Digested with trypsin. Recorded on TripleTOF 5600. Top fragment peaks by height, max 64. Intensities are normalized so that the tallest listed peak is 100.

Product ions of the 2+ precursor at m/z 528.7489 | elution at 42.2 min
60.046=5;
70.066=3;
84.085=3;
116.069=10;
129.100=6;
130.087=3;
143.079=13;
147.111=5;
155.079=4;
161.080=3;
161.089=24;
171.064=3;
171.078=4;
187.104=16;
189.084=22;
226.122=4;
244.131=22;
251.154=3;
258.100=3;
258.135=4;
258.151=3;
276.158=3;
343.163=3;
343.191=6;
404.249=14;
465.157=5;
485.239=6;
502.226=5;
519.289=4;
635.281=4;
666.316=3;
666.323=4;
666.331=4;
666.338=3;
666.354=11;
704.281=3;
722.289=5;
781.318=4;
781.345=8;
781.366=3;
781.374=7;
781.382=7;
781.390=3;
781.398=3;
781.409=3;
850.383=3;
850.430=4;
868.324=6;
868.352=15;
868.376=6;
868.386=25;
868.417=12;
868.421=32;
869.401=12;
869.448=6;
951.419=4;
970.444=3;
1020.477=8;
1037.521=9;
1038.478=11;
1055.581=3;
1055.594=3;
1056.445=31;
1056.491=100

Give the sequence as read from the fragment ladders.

The precursor, m/z 528.7489 with charge state 2+, has neutral mass 1055.483 Da.

y ladder from the C-terminus, baseline water + proton = 19.018:
y1 147.111: +128.093 = K
y2 276.158: +129.047 = E
y3 404.249: +128.091 = K
y4 519.289: +115.040 = D
y5 666.338: +147.049 = F
y6 781.374: +115.036 = D
y7 868.417: +87.043 = S
From: last y ion; to: whole peptide (MH+); difference: 188.07 = a mass that would fit G + M, or S + T

The b ions, taken from the N-terminus, build up from a proton (1.007):
b2 189.084: +188.077 = a mass that would fit G + M, or S + T
b ion 781.345: +592.261 = an unread stretch
How far from the last b ion to MH+ minus water? 257.13 = a mass that would fit A + W, or E + K, or R + T

Together the steps give (188.077 Da)SDFDKEK, with each open stretch written as its mass.

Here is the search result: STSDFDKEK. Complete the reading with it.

188.077: ST, 188.080 by calculation
Peptide mass: 1055.477 Da (calculated).

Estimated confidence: 0.99
Fragment ions:
147.111: y1+
276.158: y2+
404.249: y3+
519.289: y4+
666.338: y5+
781.374: y6+
868.417: y7+
485.239: y8++
189.084: b2+
781.345: b7+
129.100: y1-H2O+
130.087: y1-NH3+
258.151: y2-H2O+
850.383: y7-H2O+
951.419: y8-H2O+
171.078: b2-H2O+
258.100: b3-H2O+
60.046: a1+
161.089: a2+
1056.491: p+
465.157: int. SDFD